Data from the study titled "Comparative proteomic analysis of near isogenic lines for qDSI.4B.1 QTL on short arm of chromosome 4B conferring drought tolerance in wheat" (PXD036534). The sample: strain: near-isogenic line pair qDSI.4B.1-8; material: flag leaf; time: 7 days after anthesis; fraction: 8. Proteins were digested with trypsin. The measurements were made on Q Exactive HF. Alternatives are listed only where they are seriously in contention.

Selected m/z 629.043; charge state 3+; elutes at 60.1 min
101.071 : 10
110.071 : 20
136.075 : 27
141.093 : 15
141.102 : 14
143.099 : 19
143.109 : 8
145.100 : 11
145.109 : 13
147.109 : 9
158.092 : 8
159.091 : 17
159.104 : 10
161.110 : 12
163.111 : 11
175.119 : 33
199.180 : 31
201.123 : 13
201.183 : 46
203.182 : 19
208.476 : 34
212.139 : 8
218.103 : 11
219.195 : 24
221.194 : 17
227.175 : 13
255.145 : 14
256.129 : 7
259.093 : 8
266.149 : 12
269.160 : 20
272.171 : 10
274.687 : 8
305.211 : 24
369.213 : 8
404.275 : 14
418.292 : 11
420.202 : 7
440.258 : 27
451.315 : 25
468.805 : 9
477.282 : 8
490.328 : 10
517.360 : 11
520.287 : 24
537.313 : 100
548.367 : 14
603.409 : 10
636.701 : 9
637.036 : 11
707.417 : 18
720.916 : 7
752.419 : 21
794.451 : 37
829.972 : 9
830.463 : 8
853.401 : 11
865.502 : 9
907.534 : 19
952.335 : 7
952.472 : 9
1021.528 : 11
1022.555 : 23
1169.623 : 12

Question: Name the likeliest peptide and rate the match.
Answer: LLGK[iTRAQ8plex]FDLSGIPPAPR (0.99)

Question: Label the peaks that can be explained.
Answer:
175.12,y(1)
272.17,y(2)
440.26,y(4)
537.31,y(5)
269.16,y(5)++
707.42,y(7)
794.45,y(8)
907.53,y(9)
1022.56,y(10)
1169.62,y(11)
829.97,y(13)++
227.18,b(2)
158.09,y(1)-NH3
255.15,y(2)-NH3
520.29,y(5)-NH3
199.18,a(2)
266.15,internal PPA
603.41,internal LGK[iTRAQ8plex]
752.42,internal GK[iTRAQ8plex]FD
305.21,whole tag

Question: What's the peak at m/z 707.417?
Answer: m/z 707.417 is assigned as y(7), that is, the last 7 residues (GIPPAPR), charge 1+.

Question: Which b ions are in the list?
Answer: b2.

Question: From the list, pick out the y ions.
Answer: y1, y2, y4, y5, y7, y8, y9, y10, y11 and y13.

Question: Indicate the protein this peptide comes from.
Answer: Uncharacterized protein (LOC123116545, A0A3B6LNR6), residues 493 to 507; the same sequence is also encoded elsewhere (other genes: 8).